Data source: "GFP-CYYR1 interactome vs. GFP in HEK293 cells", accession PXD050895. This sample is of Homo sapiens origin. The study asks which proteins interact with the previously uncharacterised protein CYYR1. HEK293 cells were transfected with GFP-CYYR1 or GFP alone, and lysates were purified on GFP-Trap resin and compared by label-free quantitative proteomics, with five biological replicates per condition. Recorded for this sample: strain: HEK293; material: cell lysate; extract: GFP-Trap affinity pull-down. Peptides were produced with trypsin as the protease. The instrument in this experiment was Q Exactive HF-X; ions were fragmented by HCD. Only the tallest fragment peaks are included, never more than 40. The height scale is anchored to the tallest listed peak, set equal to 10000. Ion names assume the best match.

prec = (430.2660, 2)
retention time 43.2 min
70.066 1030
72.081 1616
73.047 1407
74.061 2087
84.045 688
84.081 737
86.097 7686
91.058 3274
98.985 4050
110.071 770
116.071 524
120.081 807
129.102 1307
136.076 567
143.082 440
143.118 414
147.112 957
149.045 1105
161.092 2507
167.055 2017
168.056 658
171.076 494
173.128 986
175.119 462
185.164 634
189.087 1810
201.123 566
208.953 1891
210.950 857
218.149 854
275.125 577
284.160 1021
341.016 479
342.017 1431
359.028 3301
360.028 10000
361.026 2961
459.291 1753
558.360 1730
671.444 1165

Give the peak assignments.
72.081 (imm(V)) | 74.061 (a1) | 84.081 (imm(K-NH3)) | 86.097 (imm(L/I)) | 129.102 (y1-H2O) | 147.112 (y1) | 161.092 (a2) | 171.076 (b2-H2O) | 189.087 (b2) | 201.123 (y2-NH3) | 218.149 (y2) | 284.160 (b3-H2O) | 459.291 (y5) | 558.360 (y6) | 671.444 (y7)

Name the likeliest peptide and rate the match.
TSLVGALAK
Conf.: 0.99

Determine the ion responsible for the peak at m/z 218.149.
The peak at m/z 218.149 is assigned to y2, which represents the last 2 residues (AK), charge 1+.